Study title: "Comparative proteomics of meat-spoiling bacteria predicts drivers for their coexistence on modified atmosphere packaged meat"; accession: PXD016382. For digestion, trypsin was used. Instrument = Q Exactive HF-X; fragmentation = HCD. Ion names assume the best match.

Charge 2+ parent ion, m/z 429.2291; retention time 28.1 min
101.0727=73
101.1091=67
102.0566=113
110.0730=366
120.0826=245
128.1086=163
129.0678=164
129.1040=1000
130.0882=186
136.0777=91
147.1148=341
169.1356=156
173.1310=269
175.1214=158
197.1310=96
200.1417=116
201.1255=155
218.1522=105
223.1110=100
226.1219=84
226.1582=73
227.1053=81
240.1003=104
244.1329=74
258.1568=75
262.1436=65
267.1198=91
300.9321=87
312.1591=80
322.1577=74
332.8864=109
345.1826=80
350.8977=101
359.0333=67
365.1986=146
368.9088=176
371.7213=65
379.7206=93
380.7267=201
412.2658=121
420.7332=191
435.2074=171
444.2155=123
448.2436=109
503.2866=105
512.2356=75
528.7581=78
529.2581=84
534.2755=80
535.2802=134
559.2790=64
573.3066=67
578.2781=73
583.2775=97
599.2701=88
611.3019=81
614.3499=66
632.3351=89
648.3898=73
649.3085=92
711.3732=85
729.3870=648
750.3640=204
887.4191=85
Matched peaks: 175.1214 (y1 +R), 503.2866 (y4 +LQS), 632.3351 (y5 +E), 729.3870 (y6 +P), 365.1986 (y6^2), 226.1219 (b2 +QP), 711.3732 (y6-H2O), 101.0727 (a1)
Suggested sequence: QPELQSR
Conf.: probable
Precursor mass error: +3.9 ppm | Cleavages seen: 4 of 6 | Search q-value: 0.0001 | Species: Carnobacterium divergens | Measured neutral mass: 856.444 Da | Stretches of unproven order: L4-S6